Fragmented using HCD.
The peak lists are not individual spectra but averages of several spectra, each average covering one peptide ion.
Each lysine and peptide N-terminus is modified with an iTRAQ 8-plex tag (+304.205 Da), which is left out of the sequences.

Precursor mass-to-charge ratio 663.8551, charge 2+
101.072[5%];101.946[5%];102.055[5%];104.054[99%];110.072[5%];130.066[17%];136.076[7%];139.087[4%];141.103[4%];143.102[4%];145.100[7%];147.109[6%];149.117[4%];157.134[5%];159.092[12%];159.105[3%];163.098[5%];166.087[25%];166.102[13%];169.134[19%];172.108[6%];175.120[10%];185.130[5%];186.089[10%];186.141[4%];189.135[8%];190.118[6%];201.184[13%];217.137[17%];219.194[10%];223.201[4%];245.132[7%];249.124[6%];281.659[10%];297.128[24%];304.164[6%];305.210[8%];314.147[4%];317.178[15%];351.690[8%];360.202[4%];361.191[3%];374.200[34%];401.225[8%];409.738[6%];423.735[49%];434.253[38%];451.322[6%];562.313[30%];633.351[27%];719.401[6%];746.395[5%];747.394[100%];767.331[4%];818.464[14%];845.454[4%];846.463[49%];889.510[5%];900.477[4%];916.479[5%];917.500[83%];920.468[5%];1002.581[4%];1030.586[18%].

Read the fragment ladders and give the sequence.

With a charge of 2+, the precursor at m/z 663.8551 amounts to 1325.696 Da as a neutral molecule.

b-ion ladder, read starting at the N-terminus, from a single proton (1.007):
b1 434.253: +433.246 = E with the terminal +304.21
b2 562.313: +128.060 = Q
b3 633.351: +71.038 = A
b4 747.394: +114.043 = N
b5 846.463: +99.069 = V
b6 917.500: +71.037 = A
b7 1030.586: +113.086 = L/I
Gap from the last b ion to MH+ - H2O: 278.11 = a gap that may be D + Y, or F + M (this step gives no order)

Sequence with mass gaps: EQANVAL[278.11 Da]. L stands for leucine or isoleucine, which have the same mass.

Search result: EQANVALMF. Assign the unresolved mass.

MF accounts for the 278.11 gap (calc. 278.109).
Total: 1325.696 Da calculated, 1325.696 Da from the precursor.

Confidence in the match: 99%
Peak assignments:
166.087: y1
297.128: y2
434.253: b1
562.313: b2
633.351: b3
747.394: b4
846.463: b5
917.500: b6
1030.586: b7
900.477: b6-NH3
719.401: a4
818.464: a5
889.510: a6
1002.581: a7
157.134: internal-AL-CO
185.130: internal-AL
186.089: internal-AN
217.137: internal-LM-CO
245.132: internal-LM
314.147: internal-QAN
101.072: immonium Q
102.055: immonium E
104.054: immonium M
305.210: tag ion